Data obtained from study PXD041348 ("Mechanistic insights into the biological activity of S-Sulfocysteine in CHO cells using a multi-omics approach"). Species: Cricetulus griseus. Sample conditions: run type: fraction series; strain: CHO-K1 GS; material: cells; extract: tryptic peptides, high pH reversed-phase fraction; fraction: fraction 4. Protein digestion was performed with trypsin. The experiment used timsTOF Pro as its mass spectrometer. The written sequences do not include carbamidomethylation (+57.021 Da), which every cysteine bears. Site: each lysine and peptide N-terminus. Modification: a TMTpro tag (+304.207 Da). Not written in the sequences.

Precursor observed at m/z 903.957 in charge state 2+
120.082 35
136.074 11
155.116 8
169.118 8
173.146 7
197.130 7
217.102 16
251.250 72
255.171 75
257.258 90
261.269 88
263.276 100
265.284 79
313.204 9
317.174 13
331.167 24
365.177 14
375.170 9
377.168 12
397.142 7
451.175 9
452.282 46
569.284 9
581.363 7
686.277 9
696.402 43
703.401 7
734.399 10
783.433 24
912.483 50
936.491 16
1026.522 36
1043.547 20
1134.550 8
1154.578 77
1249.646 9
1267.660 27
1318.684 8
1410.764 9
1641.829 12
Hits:
- FPFSENQICLTF (99%)
Modified residues: only the fixed ones | Intensity explained: 33% | Bond coverage: 8 of 11 | Neutral mass: 1805.899 Da | Peptide ends: one end was not made by the enzyme | Residues whose order the peaks leave open: P2-F3, C9-T11
Explained peaks:
* 1154.58 = b7
* 912.48 = b5
* 452.28 = b1
* 696.40 = b3
* 1026.52 = b6
* 120.08 = immonium F
* 1267.66 = b8
* 783.43 = b4
* 1641.83 = b11
* 375.17 = int(CLT)
* 1249.65 = b8-H2O